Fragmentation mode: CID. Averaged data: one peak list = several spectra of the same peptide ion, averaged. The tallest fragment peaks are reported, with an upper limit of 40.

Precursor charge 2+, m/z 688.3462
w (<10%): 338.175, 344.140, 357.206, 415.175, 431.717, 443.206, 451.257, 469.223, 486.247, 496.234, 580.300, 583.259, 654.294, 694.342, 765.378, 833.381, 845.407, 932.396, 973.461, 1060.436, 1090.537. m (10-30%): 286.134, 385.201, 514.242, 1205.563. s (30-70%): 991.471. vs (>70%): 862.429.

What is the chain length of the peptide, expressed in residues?
Peptide length = 12 residues.

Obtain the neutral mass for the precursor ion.
Evaluating 2 × (m/z − 1.00728) gives 1374.678 Da.

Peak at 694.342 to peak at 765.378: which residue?
The match is alanine (A): gap 71.036, residue mass 71.037.

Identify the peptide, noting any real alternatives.
* AVDVEPANELYR, 99%

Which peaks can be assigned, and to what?
862.429 y_7, 991.471 y_8, 286.134 b_3, 1205.563 y_10, 514.242 b_5, 385.201 b_4, 357.206 a_4, 1090.537 y_9, 765.378 y_6, 431.717 y_7++, 344.140 internal DVE, 486.247 a_5, 694.342 y_5, 973.461 y_8-H2O, 496.234 y_8++, 451.257 y_3, 580.300 y_4, 845.407 y_7-NH3, 338.175 y_2, 443.206 internal VDVE

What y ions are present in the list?
y2, y3, y4, y5, y6, y7, y8, y9 and y10.

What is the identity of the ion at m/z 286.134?
m/z 286.134 is identified as b_3, representing the first 3 residues (AVD), charge 1+.